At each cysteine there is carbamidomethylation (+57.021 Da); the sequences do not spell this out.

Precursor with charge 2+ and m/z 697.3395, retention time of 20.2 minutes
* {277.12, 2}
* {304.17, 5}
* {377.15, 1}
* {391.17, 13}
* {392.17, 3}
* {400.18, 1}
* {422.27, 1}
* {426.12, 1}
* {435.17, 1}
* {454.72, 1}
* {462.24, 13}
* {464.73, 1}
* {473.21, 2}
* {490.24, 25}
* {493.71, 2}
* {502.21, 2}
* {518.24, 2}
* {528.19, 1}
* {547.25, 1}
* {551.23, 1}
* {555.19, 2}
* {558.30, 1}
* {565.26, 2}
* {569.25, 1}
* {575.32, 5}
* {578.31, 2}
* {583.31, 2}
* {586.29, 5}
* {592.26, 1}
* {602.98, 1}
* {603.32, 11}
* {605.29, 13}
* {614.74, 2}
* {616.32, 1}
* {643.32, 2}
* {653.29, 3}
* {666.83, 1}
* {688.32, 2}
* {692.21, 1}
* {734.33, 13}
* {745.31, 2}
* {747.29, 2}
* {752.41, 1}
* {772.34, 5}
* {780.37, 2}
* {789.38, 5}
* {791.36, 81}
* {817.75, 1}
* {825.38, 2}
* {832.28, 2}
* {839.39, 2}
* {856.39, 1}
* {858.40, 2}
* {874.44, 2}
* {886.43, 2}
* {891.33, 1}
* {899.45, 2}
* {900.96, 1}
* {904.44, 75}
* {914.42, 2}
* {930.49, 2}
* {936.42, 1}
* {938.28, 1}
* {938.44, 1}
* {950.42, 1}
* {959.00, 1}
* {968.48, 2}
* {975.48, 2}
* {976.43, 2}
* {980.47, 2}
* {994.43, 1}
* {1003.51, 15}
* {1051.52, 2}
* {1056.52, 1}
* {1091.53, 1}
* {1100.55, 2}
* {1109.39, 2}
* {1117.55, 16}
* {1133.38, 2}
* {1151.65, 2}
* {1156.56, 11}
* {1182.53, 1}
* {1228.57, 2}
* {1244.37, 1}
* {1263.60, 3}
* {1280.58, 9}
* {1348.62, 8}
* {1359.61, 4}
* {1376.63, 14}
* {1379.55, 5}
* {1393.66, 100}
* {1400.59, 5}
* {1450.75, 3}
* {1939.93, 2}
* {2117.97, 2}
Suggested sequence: IM(diox)NVIGESVDER
Conf.: 0.90
Alternatives: none
Calculated monoisotopic mass: 1392.6555 Da; Precursor error: +6.4 ppm; Explained intensity: 72%; Bond coverage: 8 of 11; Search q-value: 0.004; Neutral mass: 1392.664 Da; Stretches of unproven order: S8-V9, D10-R12
Peak assignments:
- 605.29: y5
- 734.33: y6
- 791.36: y7
- 904.44: y8
- 1003.51: y9
- 1117.55: y10
- 1280.58: y11
- 277.12: b2
- 391.17: b3
- 490.24: b4
- 603.32: b5
- 789.38: b7
- 975.48: b9
- 886.43: y8-H2O
- 473.21: b4-NH3
- 586.29: b5-NH3
- 643.32: b6-NH3
- 858.40: b8-H2O
- 462.24: a4
- 575.32: a5
- 1393.66: parent

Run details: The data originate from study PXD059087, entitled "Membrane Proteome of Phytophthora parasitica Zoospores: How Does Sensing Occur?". This one is from Phytophthora nicotianae. Sample details: material: zoospore flagella membrane fraction; time: zoospore stage; medium: V8 liquid medium, then 2% water agar for 7 days, zoospores released in water; extract: membrane-enriched (Mem-PER), SDS-PAGE gel band in-gel tryptic digest. Enzyme used for proteolysis: trypsin. Which instrument? timsTOF Pro.